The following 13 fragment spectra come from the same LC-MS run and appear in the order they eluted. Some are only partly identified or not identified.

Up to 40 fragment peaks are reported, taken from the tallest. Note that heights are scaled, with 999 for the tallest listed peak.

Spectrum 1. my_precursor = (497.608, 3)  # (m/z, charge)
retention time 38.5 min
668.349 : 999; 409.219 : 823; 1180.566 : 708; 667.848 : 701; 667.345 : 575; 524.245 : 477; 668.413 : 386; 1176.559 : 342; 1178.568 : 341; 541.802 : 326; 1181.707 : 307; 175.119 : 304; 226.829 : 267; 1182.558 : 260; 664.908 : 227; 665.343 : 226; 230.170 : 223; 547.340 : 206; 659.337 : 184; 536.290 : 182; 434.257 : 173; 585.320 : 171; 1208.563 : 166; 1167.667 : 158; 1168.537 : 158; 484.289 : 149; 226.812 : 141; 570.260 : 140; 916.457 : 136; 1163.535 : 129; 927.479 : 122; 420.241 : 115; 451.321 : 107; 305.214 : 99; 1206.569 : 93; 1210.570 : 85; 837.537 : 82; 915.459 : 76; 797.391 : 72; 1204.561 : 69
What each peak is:
ion	m/z
y1 +R	175.119
y3 +SF	409.219
y4 +D	524.245
y6²⁺ +K(tmtpro)N(deam)	536.290
b1 +(tmtpro)-D	420.241
b3²⁺ +K(tmtpro)N(deam)	484.289
b4²⁺ +D	541.802
b5²⁺ +S	585.320
tag ion	305.214
First choice: (tmtpro)-DK(tmtpro)N(deam)DSFR 0.99

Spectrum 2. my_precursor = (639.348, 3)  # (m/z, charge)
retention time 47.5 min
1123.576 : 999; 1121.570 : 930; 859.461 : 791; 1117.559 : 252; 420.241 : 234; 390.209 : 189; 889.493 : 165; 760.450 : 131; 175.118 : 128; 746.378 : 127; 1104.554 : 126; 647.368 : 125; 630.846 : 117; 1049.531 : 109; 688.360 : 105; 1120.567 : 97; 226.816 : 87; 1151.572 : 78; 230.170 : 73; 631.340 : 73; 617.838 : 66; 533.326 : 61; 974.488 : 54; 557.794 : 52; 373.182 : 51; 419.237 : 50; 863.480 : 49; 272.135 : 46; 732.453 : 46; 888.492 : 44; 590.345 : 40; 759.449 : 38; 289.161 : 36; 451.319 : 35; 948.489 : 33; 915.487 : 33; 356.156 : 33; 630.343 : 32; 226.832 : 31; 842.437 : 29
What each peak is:
ion	m/z
y1 +R	175.118
y6	688.360
y8 +NI	915.487
b5	863.480
b7²⁺ +HN	557.794
y10-H2O	1121.570
First choice: (tmtpro)-QLETSHNIPSESLR at M+1 0.45; or something unlisted 0.55

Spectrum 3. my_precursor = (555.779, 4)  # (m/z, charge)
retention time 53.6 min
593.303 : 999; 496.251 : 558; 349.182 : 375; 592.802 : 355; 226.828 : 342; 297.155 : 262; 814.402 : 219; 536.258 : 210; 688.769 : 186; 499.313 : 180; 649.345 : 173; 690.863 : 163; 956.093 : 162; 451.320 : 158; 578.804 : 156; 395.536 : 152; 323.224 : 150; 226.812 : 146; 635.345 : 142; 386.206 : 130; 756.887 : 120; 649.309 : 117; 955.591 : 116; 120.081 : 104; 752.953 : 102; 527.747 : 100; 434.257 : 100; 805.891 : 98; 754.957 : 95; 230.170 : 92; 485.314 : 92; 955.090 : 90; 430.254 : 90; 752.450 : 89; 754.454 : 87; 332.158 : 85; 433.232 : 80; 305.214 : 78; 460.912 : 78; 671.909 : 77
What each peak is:
ion	m/z
y3 +SSR	349.182
y4 +F	496.251
y5 +P	593.303
y5²⁺	297.155
b3 +(tmtpro)-DN(deam)N	649.309
b6²⁺ +HRE	536.258
b7²⁺ +L	592.802
b7³⁺	395.536
b8²⁺ +L	649.345
b8³⁺	433.232
b10²⁺ +TN	756.887
b11²⁺ +D	814.402
y3-NH3	332.158
b6-NH3²⁺	527.747
b9-H2O²⁺	690.863
b11-NH3²⁺	805.891
F immonium	120.081
tag ion	305.214
First choice: (tmtpro)-DN(deam)NHRELLTNDPFSSR 0.50; or (tmtpro)-DNN(deam)HRELLTNDPFSSR 0.45

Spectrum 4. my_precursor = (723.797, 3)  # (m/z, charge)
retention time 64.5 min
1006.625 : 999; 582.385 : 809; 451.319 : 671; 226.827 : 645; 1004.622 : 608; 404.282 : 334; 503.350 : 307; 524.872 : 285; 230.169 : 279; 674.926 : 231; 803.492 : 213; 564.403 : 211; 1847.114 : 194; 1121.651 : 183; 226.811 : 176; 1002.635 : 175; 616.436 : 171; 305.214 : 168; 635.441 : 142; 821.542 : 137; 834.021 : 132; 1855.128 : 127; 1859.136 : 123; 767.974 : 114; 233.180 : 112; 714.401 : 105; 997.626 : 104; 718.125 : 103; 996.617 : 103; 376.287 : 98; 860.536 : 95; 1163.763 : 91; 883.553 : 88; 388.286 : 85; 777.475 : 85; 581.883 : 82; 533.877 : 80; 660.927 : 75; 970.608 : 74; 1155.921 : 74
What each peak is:
ion	m/z
y1 +K(tmtpro)	451.319
y2 +I	564.403
y3 +A	635.441
y5 +VS	821.542
y7 +GQ	1006.625
y8 +N(deam)	1121.651
y9²⁺ +K(tmtpro)	777.475
y10²⁺ +L	834.021
y11²⁺ +V	883.553
b1 +(tmtpro)-V	404.282
b2 +V	503.350
b3 +L	616.436
b4²⁺ +K(tmtpro)	524.872
b5 +N(deam)	1163.763
b5²⁺	582.385
b7²⁺ +GQ	674.926
b9²⁺ +VS	767.974
b10²⁺ +A	803.492
a1	376.287
parent-NH3³⁺	718.125
tag ion	305.214
First choice: (tmtpro)-VVLK(tmtpro)N(deam)GQVSAIK(tmtpro) 0.99

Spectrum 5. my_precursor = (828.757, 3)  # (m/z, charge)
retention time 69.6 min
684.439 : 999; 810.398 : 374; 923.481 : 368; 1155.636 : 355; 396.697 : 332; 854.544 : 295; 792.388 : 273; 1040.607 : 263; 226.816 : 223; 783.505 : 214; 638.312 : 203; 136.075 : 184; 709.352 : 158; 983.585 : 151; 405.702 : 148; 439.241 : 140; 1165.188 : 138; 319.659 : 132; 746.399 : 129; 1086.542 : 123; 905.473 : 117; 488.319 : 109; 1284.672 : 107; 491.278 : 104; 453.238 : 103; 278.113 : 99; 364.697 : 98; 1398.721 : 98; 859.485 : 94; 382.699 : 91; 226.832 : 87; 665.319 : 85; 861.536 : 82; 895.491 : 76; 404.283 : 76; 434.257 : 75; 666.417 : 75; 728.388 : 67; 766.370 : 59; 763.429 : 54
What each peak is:
ion	m/z
y4	488.319
y6 +PV	684.439
y7 +V	783.505
y8 +A	854.544
y9 +E	983.585
y10 +G	1040.607
y11 +N(deam)	1155.636
y12 +E	1284.672
y13 +N	1398.721
b1 +(tmtpro)-E	434.257
b2 +G	491.278
b3 +M(ox)	638.312
b4 +A	709.352
b5 +T	810.398
b6 +I	923.481
b7 +Y	1086.542
b5-CH4SO	746.399
b5-H2O	792.388
b6-CH4SO	859.485
b6-H2O	905.473
a6	895.491
int. YN	278.113
Y immonium	136.075
First choice: (tmtpro)-EGM(ox)ATIYNEN(deam)GEAVPVTVLR 0.99

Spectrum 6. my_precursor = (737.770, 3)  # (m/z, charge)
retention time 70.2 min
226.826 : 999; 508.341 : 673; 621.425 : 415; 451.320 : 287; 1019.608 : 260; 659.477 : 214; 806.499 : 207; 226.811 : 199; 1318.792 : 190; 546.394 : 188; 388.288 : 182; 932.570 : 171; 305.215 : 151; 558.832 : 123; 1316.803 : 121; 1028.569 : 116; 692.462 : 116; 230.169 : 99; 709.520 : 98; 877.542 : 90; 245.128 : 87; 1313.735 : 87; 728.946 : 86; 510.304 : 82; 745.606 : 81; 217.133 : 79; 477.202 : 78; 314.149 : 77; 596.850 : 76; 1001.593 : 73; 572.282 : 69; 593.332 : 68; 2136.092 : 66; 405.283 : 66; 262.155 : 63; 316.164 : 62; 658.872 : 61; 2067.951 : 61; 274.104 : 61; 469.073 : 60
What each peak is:
ion	m/z
y1 +K(tmtpro)	451.320
y2 +G	508.341
y3 +L	621.425
y4 +A	692.462
y5 +N	806.499
y6 +A	877.542
y9²⁺ +PFA	596.850
b2 +K(tmtpro)L	546.394
b3 +L	659.477
b6 +TGD	932.570
b7 +S	1019.608
b7²⁺	510.304
b8²⁺ +P	558.832
b7-H2O	1001.593
int. PF-CO	217.133
int. PF	245.128
int. TGD	274.104
int. PFA	316.164
int. PFAANA	572.282
tag ion	305.215
First choice: K(tmtpro)LLTGDSPFAANALGK(tmtpro) 0.98

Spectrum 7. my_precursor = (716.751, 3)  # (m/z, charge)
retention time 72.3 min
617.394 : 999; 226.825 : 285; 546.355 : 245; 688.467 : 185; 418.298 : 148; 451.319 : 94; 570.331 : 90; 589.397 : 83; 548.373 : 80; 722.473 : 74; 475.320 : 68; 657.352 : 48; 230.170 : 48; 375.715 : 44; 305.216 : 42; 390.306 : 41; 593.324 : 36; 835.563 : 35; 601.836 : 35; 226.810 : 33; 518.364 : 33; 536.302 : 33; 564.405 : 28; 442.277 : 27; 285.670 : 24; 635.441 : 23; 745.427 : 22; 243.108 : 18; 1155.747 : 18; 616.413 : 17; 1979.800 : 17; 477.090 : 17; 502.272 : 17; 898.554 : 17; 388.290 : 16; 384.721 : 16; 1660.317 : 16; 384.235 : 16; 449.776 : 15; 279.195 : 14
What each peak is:
ion	m/z
y1 +K(tmtpro)	451.319
y2 +L	564.405
y3 +A	635.441
y4 +S	722.473
y5 +I	835.563
b1 +(tmtpro)-H	442.277
b2 +Q	570.331
b2²⁺	285.670
b4²⁺ +PT	384.721
b6²⁺ +LW(kyn)	536.302
b7²⁺ +N	593.324
b8²⁺ +Q	657.352
b4-H2O²⁺	375.715
tag ion	305.216
First choice: (tmtpro)-HQPTLW(kyn)NQISALK(tmtpro) 0.85; or something unlisted 0.15

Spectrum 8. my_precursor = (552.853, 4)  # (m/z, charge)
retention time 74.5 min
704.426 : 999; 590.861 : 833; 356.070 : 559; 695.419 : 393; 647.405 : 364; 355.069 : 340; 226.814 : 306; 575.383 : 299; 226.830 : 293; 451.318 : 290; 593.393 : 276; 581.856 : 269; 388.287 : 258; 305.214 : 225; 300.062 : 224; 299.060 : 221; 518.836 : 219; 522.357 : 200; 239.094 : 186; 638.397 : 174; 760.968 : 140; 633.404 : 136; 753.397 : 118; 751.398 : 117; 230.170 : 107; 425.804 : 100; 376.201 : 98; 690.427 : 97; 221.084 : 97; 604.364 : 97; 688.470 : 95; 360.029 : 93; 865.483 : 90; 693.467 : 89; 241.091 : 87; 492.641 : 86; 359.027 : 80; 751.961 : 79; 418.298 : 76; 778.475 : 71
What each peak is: no ion series assigned
First choice: none found

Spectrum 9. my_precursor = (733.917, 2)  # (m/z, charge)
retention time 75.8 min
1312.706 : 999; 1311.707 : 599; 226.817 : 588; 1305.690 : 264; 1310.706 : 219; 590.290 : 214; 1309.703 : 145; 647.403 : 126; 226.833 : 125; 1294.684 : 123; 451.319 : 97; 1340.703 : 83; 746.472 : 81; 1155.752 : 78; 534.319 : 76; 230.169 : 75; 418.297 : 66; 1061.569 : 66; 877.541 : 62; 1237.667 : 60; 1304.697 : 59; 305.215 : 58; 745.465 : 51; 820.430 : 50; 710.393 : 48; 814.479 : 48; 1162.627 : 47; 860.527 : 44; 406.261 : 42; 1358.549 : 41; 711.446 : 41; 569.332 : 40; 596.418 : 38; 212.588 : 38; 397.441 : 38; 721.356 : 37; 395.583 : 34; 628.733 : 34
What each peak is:
ion	m/z
y5	721.356
y6 +V	820.430
y8 +QI	1061.569
b1 +(tmtpro)-T	406.261
b2 +Q	534.319
b3 +I	647.403
b4 +V	746.472
y4-NH3	590.290
tag ion	305.215
First choice: (tmtpro)-TQIVNW(diox)LTR 0.40; or something unlisted 0.60

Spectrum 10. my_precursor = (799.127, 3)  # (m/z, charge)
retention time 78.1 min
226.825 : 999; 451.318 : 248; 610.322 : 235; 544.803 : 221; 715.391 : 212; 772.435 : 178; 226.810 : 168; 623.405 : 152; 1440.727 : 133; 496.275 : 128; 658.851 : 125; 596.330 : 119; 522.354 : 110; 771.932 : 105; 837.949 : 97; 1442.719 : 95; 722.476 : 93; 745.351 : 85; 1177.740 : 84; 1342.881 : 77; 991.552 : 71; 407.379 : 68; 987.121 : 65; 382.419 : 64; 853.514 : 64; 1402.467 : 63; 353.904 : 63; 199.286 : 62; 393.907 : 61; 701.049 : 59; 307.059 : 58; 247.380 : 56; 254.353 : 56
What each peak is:
ion	m/z
y1 +K(tmtpro)	451.318
y2 +A	522.354
y3 +T	623.405
y4 +V	722.476
y5 +M	853.514
b6	991.552
b6²⁺	496.275
b7²⁺ +P	544.803
b8²⁺ +M	610.322
b9²⁺ +P	658.851
b10²⁺ +I	715.391
b11²⁺ +I	771.932
b11²⁺ iso1	772.435
First choice: (tmtpro)-LRSQSN(deam)PMPIIMVTAK(tmtpro) 0.65; or (tmtpro)-LRSQ(deam)SNPMPIIMVTAK(tmtpro) 0.30

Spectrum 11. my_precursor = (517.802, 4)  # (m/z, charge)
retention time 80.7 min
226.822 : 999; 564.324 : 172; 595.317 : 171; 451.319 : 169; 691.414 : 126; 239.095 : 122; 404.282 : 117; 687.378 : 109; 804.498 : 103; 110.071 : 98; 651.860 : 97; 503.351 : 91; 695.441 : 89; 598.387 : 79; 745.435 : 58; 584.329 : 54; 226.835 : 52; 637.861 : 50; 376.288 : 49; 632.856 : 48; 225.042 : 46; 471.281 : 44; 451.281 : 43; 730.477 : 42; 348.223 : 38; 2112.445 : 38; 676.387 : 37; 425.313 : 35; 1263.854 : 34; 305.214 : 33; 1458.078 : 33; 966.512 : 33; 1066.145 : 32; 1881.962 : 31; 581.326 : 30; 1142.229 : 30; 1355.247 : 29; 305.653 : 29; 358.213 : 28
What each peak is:
ion	m/z
y1 +K(tmtpro)	451.319
y2 +F	598.387
y3 +P	695.441
y3²⁺	348.223
y7²⁺	564.324
y8²⁺ +H	632.856
b1 +(tmtpro)-V	404.282
b2 +V	503.351
b4 +MG	691.414
b5 +L	804.498
b6²⁺ +H	471.281
b8²⁺ +PE(na)	595.317
b9²⁺ +I	651.860
b10²⁺ +A	687.378
a1	376.288
H immonium	110.071
tag ion	305.214
First choice: (tmtpro)-VVMGLHPEIAPFK(tmtpro) + a sodium ion in place of a proton (+21.982 Da) (site open) 0.90

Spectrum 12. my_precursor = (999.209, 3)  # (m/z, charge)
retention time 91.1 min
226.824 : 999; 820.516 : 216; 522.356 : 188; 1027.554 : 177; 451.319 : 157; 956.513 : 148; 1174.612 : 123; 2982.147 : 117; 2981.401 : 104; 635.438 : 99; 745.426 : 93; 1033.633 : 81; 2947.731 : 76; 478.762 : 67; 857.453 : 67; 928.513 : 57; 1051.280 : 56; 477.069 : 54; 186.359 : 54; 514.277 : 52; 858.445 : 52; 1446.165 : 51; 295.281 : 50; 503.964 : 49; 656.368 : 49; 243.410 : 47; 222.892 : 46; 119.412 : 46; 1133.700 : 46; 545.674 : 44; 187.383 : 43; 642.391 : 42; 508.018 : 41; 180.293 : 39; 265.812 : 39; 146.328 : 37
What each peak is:
ion	m/z
y1 +K(tmtpro)	451.319
y2 +A	522.356
y3 +L	635.438
y5 +GQ	820.516
y7 +NV	1033.633
b3 +(tmtpro)-FGF	656.368
b5 +SN	857.453
b6 +V	956.513
b7 +A	1027.554
b8 +F	1174.612
a6	928.513
First choice: (tmtpro)-FGFSNVAFANN(deam)FEIVNVGQLAK(tmtpro) 0.40; or (tmtpro)-FGFSNVAFAN(deam)NFEIVNVGQLAK(tmtpro) 0.40; or something unlisted 0.20

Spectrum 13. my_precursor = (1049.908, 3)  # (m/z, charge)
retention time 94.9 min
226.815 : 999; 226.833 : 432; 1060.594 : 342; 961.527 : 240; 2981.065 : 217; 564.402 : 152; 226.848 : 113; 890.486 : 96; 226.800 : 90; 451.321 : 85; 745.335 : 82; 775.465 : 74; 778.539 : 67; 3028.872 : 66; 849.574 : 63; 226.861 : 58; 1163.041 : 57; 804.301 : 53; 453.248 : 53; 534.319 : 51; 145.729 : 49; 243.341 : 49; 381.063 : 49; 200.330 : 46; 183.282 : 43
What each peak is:
ion	m/z
y1 +K(tmtpro)	451.321
y2 +L	564.402
y4 +TL	778.539
y5 +A	849.574
b2 +(tmtpro)-TQ	534.319
b4 +LQ	775.465
b5 +D	890.486
b6 +A	961.527
b7 +V	1060.594
First choice: (tmtpro)-TQLQDAVPM(ox)SLGQEFNAFATLLK(tmtpro) at M+1 0.85; or (tmtpro)-TQLQDAVP(ox)MSLGQEFNAFATLLK(tmtpro) at M+1 0.05

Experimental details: The protease used was trypsin. Spectra from Orbitrap Fusion Lumos.